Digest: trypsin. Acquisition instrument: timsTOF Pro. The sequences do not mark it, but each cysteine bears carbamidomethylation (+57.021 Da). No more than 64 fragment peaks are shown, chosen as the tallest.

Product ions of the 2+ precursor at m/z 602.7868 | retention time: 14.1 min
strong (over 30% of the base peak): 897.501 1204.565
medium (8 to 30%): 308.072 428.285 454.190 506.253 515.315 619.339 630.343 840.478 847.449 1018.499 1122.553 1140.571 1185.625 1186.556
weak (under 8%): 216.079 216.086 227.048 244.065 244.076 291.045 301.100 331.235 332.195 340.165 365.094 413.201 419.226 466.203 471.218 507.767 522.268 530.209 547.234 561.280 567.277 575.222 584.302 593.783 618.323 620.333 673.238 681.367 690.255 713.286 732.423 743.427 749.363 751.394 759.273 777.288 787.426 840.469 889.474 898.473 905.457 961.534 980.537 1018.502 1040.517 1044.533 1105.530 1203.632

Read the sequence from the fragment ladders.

The precursor's neutral mass is 1203.559 Da, given m/z 602.7868 and charge 2+.

y series | from C-terminus | start H2O + H+ (19.018):
y? 331.235: +312.217 = perhaps R + R
y? 428.285: +97.050 = P
y? 515.315: +87.030 = S
y? 630.343: +115.028 = D
y? 743.427: +113.084 = L/I
y? 840.478: +97.051 = P
y? 897.501: +57.023 = G
y? 1044.533: +147.032 = M(+15.99)
From the last y ion up to MH+: 160.03 = C(+57.02)

b series, reading in from the N-terminus, initial value a proton (1.007):
b2 308.072: +307.065 = tentatively C(+57.02) + M(+15.99), order unknown
b3 365.094: +57.022 = G
b? 690.255: +325.161 = residues not identified by this step
b? 777.288: +87.033 = S

Together the steps give CM[Oxidation]GPLDSP{312.217}, with each open stretch written as its mass. Read L as L or I.

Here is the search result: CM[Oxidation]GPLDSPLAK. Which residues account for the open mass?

The gap of 312.217 is LAK, calculated 312.216.
Total: 1203.563 Da calculated, 1203.559 Da from the precursor.

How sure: near certain, 99%
What each peak is: 331.235 y3, 428.285 y4, 515.315 y5, 630.343 y6, 743.427 y7, 840.478 y8, 897.501 y9, 1044.533 y10, 308.072 b2, 365.094 b3, 690.255 b6, 777.288 b7, 980.537 y10-CH4SO, 244.076 b2-CH4SO, 713.286 b7-CH4SO, 759.273 b7-H2O, 593.783 parent-H2O 2+, 1204.565 parent, 413.201 internal PLDS